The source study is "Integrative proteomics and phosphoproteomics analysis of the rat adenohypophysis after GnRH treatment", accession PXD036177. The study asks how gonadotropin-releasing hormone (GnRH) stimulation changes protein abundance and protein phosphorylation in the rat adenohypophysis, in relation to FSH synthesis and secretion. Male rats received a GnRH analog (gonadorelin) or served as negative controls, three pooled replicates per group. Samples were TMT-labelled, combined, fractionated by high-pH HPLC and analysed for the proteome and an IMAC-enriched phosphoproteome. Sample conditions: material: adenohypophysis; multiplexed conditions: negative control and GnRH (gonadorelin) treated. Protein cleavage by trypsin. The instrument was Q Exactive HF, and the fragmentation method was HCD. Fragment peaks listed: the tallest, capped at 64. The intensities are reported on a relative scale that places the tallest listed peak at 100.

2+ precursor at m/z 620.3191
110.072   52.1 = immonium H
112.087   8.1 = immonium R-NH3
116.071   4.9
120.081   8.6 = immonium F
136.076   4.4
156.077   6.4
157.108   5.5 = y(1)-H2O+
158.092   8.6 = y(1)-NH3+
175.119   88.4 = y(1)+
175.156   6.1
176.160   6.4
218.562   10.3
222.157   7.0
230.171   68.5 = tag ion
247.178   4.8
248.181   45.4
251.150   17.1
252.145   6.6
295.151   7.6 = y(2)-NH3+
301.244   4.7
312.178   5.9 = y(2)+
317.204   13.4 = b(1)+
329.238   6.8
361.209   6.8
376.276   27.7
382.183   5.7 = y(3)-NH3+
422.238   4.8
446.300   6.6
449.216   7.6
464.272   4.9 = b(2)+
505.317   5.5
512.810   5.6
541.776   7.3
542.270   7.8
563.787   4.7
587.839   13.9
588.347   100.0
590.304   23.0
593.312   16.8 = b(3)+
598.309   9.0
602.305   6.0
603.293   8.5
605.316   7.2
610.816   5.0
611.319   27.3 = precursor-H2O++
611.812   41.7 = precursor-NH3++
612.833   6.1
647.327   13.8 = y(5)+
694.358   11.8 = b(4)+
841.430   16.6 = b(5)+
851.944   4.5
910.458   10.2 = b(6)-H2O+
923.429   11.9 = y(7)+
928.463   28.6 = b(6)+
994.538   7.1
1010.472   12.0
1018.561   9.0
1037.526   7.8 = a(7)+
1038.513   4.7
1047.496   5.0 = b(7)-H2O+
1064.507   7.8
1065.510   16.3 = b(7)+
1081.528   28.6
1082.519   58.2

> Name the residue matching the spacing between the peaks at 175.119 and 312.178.
Subtraction gives 137.059, which matches the residue mass of histidine (H) (137.059).

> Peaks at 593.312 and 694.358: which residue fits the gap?
The distance between the peaks is 101.046, which fits the residue mass of threonine (T), 101.048.

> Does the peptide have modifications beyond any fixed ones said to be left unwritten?
Yes, the following: a TMT 6/10/11-plex tag on the N-terminus.

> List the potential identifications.
1. [TMT6plex]-SFETFSHR, probability 99%

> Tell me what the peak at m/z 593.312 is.
It is b(3)+ at m/z 593.312: the first 3 residues (SFE), charge 1+.